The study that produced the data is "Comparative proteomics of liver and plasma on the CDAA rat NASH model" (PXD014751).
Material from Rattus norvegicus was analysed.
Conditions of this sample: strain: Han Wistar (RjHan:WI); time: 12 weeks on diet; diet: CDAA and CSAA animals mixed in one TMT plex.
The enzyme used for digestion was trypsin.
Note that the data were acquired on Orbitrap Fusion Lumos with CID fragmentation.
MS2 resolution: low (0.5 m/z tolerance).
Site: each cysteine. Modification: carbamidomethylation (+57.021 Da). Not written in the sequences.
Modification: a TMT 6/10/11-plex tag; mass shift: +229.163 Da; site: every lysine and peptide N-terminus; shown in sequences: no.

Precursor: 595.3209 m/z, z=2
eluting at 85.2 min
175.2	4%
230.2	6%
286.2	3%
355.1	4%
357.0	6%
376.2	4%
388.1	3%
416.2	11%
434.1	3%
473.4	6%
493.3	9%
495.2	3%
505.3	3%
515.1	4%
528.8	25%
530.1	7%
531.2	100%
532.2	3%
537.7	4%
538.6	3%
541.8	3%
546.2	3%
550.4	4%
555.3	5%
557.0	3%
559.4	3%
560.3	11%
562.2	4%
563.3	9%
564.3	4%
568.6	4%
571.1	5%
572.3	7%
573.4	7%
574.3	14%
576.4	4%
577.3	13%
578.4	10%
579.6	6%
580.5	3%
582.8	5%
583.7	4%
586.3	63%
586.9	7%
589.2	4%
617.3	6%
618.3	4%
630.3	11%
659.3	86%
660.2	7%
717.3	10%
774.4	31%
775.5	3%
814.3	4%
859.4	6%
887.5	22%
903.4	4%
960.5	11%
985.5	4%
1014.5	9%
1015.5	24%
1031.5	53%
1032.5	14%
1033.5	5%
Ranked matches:
* GEDVSGLQR (very strong, 99%)
Formula: C46[13C]4H85N14[15N]O18 | Monoisotopic mass: 1188.6302 Da | Precursor error: -2.4 ppm | Share of listed intensity explained: 55% | Backbone bonds with an ion: 7 of 8 | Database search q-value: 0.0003 | Cleavage: one end was not made by the enzyme
Ion assignments:
531.2: b3
659.3: y6
586.3: precursor-H2O^2+
774.4: y7
1015.5: b8
887.5: b7
560.3: y5
416.2: y3 or b2
630.3: b4
717.3: b5
660.2: y6 M+1
859.4: a7
473.4: y4
903.4: y8
175.2: y1
286.2: y2-NH3
532.2: b3 M+1
775.5: y7 M+1